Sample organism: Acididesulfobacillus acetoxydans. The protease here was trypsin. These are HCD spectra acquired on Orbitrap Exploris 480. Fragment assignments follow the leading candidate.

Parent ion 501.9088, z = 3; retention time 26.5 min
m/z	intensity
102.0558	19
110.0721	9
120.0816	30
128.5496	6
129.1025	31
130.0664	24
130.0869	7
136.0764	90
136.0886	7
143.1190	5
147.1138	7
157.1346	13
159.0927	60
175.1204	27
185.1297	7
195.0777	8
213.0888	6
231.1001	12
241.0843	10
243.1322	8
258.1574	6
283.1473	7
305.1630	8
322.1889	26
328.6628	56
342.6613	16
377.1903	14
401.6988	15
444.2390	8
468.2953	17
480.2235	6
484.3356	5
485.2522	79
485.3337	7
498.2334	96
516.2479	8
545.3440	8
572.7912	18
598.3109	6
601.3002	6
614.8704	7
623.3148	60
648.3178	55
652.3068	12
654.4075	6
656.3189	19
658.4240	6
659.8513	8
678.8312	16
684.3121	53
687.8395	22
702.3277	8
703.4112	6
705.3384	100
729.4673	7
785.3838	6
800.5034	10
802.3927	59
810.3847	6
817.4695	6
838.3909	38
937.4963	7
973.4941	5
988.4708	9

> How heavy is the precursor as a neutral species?
1502.705 Da; that is (m/z − 1.00728) times 3.

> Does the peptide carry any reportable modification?
No modifications to list.

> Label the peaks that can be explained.
175.1204 is y1+ +R, 322.1889 is y2+ +F, 485.2522 is y3+ +Y, 243.1322 is y3++, 648.3178 is y4+ +Y, 705.3384 is y5+ +G, 802.3927 is y6+ +P, 401.6988 is y6++, 988.4708 is y7+ +W, 572.7912 is y8++ +R, 623.3148 is y9++ +T, 687.8395 is y10++ +E, 516.2479 is b4+, 702.3277 is b5+ +W, 305.1630 is y2-NH3+, 678.8312 is y10-H2O++, 241.0843 is b2-H2O+, 498.2334 is b4-H2O+, 684.3121 is b5-H2O+, 342.6613 is b5-H2O++, 838.3909 is b7-H2O+, 102.0558 is a1+, 231.1001 is a2+, 258.1574 is int TR, 444.2390 is int TRW, 120.0816 is imm(F), 136.0764 is imm(Y), 159.0927 is imm(W)

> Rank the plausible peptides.
EETRWPGYYFR
ID confidence: 0.99